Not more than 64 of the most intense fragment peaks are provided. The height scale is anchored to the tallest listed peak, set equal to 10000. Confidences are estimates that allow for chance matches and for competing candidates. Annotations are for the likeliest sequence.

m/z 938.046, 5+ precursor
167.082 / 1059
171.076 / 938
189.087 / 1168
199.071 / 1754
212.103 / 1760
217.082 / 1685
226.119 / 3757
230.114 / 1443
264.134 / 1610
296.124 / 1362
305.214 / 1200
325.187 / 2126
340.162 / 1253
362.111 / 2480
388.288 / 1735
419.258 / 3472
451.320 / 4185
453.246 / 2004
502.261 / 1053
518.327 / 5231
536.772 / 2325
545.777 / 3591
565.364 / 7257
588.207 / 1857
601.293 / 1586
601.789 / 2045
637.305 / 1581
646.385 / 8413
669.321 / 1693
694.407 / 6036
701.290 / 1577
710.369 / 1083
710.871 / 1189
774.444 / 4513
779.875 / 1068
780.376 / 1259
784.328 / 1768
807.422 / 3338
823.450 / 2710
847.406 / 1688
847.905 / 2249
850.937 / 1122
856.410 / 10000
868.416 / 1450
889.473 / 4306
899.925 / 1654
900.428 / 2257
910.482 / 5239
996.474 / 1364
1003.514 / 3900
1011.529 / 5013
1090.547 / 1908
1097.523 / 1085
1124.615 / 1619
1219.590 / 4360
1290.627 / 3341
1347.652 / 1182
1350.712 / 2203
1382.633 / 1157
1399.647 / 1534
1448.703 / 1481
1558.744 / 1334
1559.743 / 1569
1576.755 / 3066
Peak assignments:
451.320,y1
565.364,y2
694.407,y3
823.450,y4
910.482,y5
1011.529,y6
1124.615,y7
1350.712,y9
856.410,y12²⁺
899.925,y13²⁺
419.258,b1
518.327,b2
646.385,b3
774.444,b4
889.473,b5
1003.514,b6
1090.547,b7
1219.590,b8
1290.627,b9
1347.652,b10
1448.703,b11
1576.755,b12
710.369,y10-H3PO4²⁺
807.422,y12-H3PO4²⁺
847.406,y12-H2O²⁺
847.905,y12-NH3²⁺
850.937,y13-H3PO4²⁺
1558.744,b12-H2O
171.076,int TS-H2O
189.087,int TS
199.071,int SE-H2O
212.103,int TQ-H2O
217.082,int SE
226.119,int QP
230.114,int TQ
325.187,int PQV
362.111,int PPS[Phospho]
453.246,int QPQV
588.207,int PPS[Phospho]PE
669.321,int PQVQTD
701.290,int PPS[Phospho]PEL
305.214,intact tag
710.871,y10-H3PO4²⁺ isotope
900.428,y13²⁺ isotope
1559.743,b12-H2O isotope
What it could be:
1. [TMTpro]-NVQQDNSEAGTQPQVQTDAQQTSQSPPS[Phospho]PELTSEENK[TMTpro], probability 0.99
Chemical formula: C177[13C]14H308N51[15N]4O79P | Theoretical neutral mass: 4685.1863 Da | Intensity explained: 82% | Protein: Heat shock protein 105 kDa (HSPH1, Q92598) | Protein positions: 530-566 | Observed mass: 4685.194 Da | Order taken from the database: P13-Q24, P26-S28, P29-E30

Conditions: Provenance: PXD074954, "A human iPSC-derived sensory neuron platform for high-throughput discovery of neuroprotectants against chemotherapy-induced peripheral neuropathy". Sample origin: Homo sapiens. Recorded for this sample: run type: fraction series; extract: Fe-NTA phosphopeptide enrichment; fraction: 7. The proteins were cleaved with trypsin. MS instrument: Orbitrap Ascend | fragmentation: HCD.